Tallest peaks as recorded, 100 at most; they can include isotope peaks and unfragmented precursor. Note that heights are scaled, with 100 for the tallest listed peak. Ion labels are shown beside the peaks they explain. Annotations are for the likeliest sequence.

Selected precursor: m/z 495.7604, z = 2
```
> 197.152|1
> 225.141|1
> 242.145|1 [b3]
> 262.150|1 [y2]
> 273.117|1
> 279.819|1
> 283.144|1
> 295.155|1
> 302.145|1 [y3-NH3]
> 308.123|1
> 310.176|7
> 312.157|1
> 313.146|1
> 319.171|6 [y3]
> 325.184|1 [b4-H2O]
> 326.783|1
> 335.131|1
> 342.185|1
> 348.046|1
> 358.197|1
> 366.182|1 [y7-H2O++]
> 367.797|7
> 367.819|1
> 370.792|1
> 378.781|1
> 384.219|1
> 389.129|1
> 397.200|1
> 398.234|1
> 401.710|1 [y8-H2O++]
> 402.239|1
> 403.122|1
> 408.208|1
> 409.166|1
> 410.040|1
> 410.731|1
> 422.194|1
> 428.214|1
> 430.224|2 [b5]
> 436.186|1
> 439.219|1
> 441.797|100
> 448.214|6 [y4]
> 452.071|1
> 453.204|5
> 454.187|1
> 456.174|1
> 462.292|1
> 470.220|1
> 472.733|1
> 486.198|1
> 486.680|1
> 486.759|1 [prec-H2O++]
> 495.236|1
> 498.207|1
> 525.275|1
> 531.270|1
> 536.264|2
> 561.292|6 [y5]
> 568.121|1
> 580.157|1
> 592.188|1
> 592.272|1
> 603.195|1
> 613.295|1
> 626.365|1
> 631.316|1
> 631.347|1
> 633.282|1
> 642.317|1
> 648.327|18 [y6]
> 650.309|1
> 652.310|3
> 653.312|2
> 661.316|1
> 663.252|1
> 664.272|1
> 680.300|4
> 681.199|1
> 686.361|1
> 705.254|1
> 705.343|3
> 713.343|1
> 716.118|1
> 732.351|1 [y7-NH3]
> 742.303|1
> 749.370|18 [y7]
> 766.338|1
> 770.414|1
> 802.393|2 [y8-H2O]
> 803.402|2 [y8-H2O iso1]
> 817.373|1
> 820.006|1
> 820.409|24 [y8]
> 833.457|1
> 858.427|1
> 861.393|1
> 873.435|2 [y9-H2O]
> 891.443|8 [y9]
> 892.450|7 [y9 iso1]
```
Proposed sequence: VAATSIEGSR (99%)
Mods: none; Mass error: -8.0 ppm; Intensity explained: 36%; Bonds covered: 8 of 9; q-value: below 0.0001; From protein: A-kinase anchoring protein 12 (AKAP12, A0A3Q1MSB2); Taxon: Bos taurus; Measured neutral mass: 989.506 Da

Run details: This one is from Bos taurus. Sample details: strain: Holstein (donor dams); material: pooled embryos; setting: developed in vivo; time: blastocyst. The peptides result from digestion with trypsin. The instrument was timsTOF Pro.